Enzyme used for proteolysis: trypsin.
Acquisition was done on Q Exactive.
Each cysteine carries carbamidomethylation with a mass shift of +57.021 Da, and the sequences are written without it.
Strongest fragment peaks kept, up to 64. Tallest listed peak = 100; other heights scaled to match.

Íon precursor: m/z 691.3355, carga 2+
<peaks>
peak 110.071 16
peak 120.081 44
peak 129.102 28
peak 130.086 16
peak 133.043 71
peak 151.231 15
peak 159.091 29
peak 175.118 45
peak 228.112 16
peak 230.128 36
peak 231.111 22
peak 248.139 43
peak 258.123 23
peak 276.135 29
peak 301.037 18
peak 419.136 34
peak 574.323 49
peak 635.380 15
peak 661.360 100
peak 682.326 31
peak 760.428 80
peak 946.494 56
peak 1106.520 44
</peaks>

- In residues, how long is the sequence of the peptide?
  12 residues.

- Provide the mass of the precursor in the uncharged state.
  Using (m/z − 1.00728) × 2, the mass is 1380.656 Da.

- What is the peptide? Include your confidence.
  QFCWVSGGLTAR
Estimated confidence: 99%

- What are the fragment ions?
  * 175.12 = y1
* 574.32 = y6
* 661.36 = y7
* 760.43 = y8
* 946.49 = y9
* 1106.52 = y10
* 276.14 = b2
* 258.12 = b2-H2O
* 419.14 = b3-NH3
* 248.14 = a2
* 682.33 = precursor-H2O 2+
* 120.08 = immonium F
* 133.04 = immonium C(cam)
* 159.09 = immonium W

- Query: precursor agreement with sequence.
  Theoretical m/z 691.3377; mass error -3.2 ppm.